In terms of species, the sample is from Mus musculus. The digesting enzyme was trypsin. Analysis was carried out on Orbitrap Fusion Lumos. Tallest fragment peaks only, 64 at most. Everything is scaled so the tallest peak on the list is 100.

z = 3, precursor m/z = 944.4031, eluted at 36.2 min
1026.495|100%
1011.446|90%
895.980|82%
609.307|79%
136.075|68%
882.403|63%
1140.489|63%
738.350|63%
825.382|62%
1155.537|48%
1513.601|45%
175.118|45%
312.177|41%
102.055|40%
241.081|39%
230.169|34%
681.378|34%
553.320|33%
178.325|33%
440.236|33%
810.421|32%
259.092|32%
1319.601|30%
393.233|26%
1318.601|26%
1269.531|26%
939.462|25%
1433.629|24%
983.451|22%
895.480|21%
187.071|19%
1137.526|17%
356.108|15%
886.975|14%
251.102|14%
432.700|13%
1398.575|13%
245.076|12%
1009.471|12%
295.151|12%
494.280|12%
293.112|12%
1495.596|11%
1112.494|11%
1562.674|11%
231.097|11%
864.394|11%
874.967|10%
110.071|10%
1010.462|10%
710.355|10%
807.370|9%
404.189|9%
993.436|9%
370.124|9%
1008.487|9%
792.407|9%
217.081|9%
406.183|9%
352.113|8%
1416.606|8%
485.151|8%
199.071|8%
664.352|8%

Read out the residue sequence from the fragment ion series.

Precursor m/z 944.4031 at 3+ works out to 2830.187 Da neutral mass.

y-ion series, C-terminus onward, starting at 19.018 (water plus a proton):
y1 175.118: +156.100 = R
y2 312.177: +137.059 = H
y3 440.236: +128.059 = Q
y4 553.320: +113.084 = L/I
y5 681.378: +128.058 = Q
y6 810.421: +129.043 = E
y7 939.462: +129.041 = E
y8 1026.495: +87.033 = S
y9 1155.537: +129.042 = E
y10 1318.601: +163.064 = Y
y11 1433.629: +115.028 = D
y12 1562.674: +129.045 = E
Last y ion to whole peptide (MH+): 1268.52 = unidentified residues

b series (read from the N-terminus; start 1.007, a proton):
b1 393.233: +392.226 = Y with the terminal +229.16
b2 494.280: +101.047 = T
b3 609.307: +115.027 = D
b4 738.350: +129.043 = tentatively E
b5 825.382: +87.032 = S
b6 882.403: +57.021 = G
b7 1011.446: +129.043 = E
b8 1140.489: +129.043 = E
b9 1269.531: +129.042 = E
b10 1398.575: +129.044 = E
b11 1513.601: +115.026 = D

From these steps alone: (tmt)-YTD(129.043 Da)SGEEEEDYESEEQLQHR. Leu and Ile weigh the same, so both are written L.

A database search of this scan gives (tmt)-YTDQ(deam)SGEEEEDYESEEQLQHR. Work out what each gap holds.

129.043 = Q(deam) (calculated 129.043)
Its calculated mass is 2830.189 Da, and the precursor gives 2830.187.

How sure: 99%
What each peak is: y1 = 175.118; y2 = 312.177; y3 = 440.236; y4 = 553.320; y5 = 681.378; y6 = 810.421; y7 = 939.462; y8 = 1026.495; y9 = 1155.537; y10 = 1318.601; y11 = 1433.629; y12 = 1562.674; b1 = 393.233; b2 = 494.280; b3 = 609.307; b4 = 738.350; b5 = 825.382; b6 = 882.403; b7 = 1011.446; b8 = 1140.489; b9 = 1269.531; b10 = 1398.575; b11 = 1513.601; y2-NH3 = 295.151; y5-NH3 = 664.352; y6-H2O = 792.407; y8-H2O = 1008.487; y8-NH3 = 1009.471; y9-H2O = 1137.526; y11-NH3 = 1416.606; b5-H2O = 807.370; b6-H2O = 864.394; b7-H2O = 993.436; b11-H2O = 1495.596; a4 = 710.355; a7 = 983.451; a8 = 1112.494; int(GE) = 187.071; int(TD-H2O) = 199.071; int(TD) = 217.081; int(EE-CO) = 231.097; int(EE-H2O) = 241.081; int(DQ(deam)) = 245.076; int(EE) = 259.092; int(YE) = 293.112; imm(E) = 102.055; imm(H) = 110.071; imm(Y) = 136.075; intact tag = 230.169; y10 isotope = 1319.601